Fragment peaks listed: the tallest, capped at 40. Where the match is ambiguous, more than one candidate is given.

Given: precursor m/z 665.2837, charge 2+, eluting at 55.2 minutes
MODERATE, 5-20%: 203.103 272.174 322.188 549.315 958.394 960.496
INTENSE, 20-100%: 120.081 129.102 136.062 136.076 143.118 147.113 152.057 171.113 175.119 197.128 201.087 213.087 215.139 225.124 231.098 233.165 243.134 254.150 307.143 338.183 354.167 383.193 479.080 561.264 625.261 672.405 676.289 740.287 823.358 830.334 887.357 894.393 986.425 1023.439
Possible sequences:
* EIEAFDSESM(+15.99)R (99%)
Formula: C54H84N14O23S | Explained intensity: 43% | Backbone bonds with an ion: 6 of 10 | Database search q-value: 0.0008 | Protein match: Serine/threonine-protein kinase TAO1 (TAOK1, Q7L7X3) | Protein positions: 874-884 | Organism: Homo sapiens | Observed mass: 1328.553 Da
Peak identities: a2 at 215.139, y1 at 175.119, imm F at 120.081, y7-CH4SO at 823.358, y9-CH4SO at 1023.439, y6 at 740.287, b2-H2O at 225.124, b3-H2O at 354.167, y7 at 887.357, b2 at 243.134, y6-CH4SO at 676.289, y8-CH4SO at 894.393, y5-CH4SO at 561.264, y5 at 625.261, y8 at 958.394

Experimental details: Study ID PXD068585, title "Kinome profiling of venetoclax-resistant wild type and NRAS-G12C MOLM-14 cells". The sample was prepared from Homo sapiens. Recorded for this sample: strain: MOLM-14; material: cells; genotype: NRAS G12C; extract: multiplexed kinase inhibitor bead enrichment. Digested with trypsin. The fragmentation method was HCD, and the measurements were made on Q Exactive HF.